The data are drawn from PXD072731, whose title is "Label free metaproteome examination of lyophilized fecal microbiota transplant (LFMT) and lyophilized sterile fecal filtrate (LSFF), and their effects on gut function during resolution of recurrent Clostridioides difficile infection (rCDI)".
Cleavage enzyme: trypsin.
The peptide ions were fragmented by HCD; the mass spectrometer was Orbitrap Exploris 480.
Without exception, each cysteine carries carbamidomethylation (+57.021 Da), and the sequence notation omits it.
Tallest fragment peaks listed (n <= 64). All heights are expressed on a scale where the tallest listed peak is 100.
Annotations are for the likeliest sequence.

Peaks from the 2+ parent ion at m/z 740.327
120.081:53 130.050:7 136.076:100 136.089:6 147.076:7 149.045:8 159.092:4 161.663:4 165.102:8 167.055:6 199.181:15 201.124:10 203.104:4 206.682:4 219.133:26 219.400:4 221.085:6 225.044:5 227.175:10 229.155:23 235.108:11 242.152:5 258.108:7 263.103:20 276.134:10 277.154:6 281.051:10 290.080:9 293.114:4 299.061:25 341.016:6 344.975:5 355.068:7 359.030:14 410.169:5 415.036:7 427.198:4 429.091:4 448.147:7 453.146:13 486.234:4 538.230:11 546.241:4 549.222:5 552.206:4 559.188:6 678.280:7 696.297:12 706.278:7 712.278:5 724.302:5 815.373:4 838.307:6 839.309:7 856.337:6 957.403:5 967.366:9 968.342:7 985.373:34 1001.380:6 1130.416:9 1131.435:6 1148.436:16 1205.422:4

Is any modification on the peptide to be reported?
No, there is none to report.

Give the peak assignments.
219.133 -> y2, 263.103 -> b2, 410.169 -> b3, 538.230 -> b4, 696.297 -> b6, 856.337 -> b7, 985.373 -> b8, 1148.436 -> b9, 201.124 -> y2-H2O, 678.280 -> b6-H2O, 838.307 -> b7-H2O, 839.309 -> b7-NH3, 967.366 -> b8-H2O, 968.342 -> b8-NH3, 1130.416 -> b9-H2O, 235.108 -> a2, 199.181 -> internal LL-CO, 227.175 -> internal LL, 276.134 -> internal FQ, 277.154 -> internal YL, 290.080 -> internal CE, 293.114 -> internal EY, 448.147 -> internal GTCE, 453.146 -> internal CEY, 120.081 -> Imm-F, 136.076 -> Imm-Y

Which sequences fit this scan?
FDFQGTCEYLLS (confidence 0.99)

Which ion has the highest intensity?
The ion at m/z 136.076 is Imm-Y, corresponding to the immonium ion of tyrosine.